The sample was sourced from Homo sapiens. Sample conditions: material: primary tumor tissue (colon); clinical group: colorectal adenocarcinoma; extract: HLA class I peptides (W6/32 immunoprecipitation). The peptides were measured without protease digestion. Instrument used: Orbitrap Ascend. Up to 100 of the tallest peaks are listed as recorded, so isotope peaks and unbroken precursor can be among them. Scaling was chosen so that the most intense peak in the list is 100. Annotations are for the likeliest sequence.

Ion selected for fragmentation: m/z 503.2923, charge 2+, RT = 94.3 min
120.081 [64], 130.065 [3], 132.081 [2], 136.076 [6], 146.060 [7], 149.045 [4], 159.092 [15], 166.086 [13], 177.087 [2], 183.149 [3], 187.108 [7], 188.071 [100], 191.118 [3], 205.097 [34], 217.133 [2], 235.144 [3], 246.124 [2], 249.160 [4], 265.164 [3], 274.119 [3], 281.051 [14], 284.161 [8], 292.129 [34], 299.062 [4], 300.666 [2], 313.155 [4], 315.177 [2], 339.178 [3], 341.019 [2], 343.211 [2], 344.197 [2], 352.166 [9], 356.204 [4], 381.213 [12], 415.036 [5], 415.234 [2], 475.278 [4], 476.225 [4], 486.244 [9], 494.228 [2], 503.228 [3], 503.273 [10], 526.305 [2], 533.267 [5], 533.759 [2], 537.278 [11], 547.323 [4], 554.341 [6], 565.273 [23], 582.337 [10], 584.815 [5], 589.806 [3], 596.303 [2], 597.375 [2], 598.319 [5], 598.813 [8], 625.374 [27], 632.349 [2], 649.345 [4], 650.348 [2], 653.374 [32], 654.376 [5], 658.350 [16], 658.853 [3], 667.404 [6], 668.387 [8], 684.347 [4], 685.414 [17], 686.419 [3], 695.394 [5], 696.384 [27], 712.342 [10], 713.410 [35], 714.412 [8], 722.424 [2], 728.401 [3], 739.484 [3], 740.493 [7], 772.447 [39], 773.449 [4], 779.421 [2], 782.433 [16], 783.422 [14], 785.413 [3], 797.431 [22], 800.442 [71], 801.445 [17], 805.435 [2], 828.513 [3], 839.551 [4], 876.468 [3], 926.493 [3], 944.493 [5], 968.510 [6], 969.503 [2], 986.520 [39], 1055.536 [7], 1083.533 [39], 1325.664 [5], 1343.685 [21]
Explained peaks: 187.108: y2, 284.161: y3, 381.213: y4, 526.305: b5, 625.374: b6, 722.424: b7, 597.375: a6, 120.081: immonium F
Call: APLPFVPPPA
Probability: 90%
Also possible: -
Modifications: none
Organism: Homo sapiens
Measured neutral mass: 1004.570 Da
Residues the ladder does not order: A1-F5, P9-A10
Further peaks fit a co-eluting peptide: RYSSAFTNRIFF, 3+, precursor 503.59. Ions: 166.086: y1, 313.155: y2, 565.273: b5, 582.337: y4, 696.384: y5, 712.342: b6, 797.431: y6, 1083.533: b9, 1343.685: b11